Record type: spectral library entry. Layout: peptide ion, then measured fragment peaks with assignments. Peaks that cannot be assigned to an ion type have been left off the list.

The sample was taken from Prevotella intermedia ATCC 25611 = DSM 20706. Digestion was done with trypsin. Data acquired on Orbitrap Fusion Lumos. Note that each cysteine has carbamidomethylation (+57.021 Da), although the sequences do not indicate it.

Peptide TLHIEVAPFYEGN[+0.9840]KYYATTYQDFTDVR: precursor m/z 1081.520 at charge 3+
352.198;100.0 = b3
274.187;88.7 = y2
110.071;44.0 = immonium H
1480.677;39.1 = y12 isotope
1479.675;30.0 = y12
1643.740;29.3 = y13 isotope
1317.614;28.3 = y11 isotope
637.331;27.7 = y5
594.324;25.7 = b5
1245.574;24.9 = y10
251.150;24.2 = int(LH)
1316.610;24.0 = y11
223.155;20.7 = int(LH-CO)
1240.067;20.4 = y20^2
1642.738;19.6 = y13
764.430;19.1 = b7
465.282;18.9 = b4
693.393;18.3 = b6
136.075;17.6 = immonium Y
1144.528;16.9 = y9
175.118;14.5 = y1
1043.480;13.6 = y8
334.187;11.4 = b3-H2O
479.262;11.1 = int(HIEV)
380.194;11.1 = int(HIE)
362.182;10.9 = int(HIE-H2O)
1275.587;10.1 = y21^2
245.128;9.3 = int(PF)
408.191;9.2 = int(PFY)
187.144;9.1 = a2
537.234;8.4 = int(PFYE)
752.358;8.1 = y6
1389.640;7.8 = y23^2
880.417;7.3 = y7
217.133;7.0 = int(PF-CO)
243.134;6.9 = int(IE)
566.330;4.8 = a5
1446.183;4.7 = y24^2
1009.554;4.4 = b9 isotope
1008.550;4.4 = b9
437.287;4.4 = a4
342.203;4.2 = int(IEV)
1267.074;4.2 = y21-NH3^2
389.215;4.0 = y3
Probability: 95%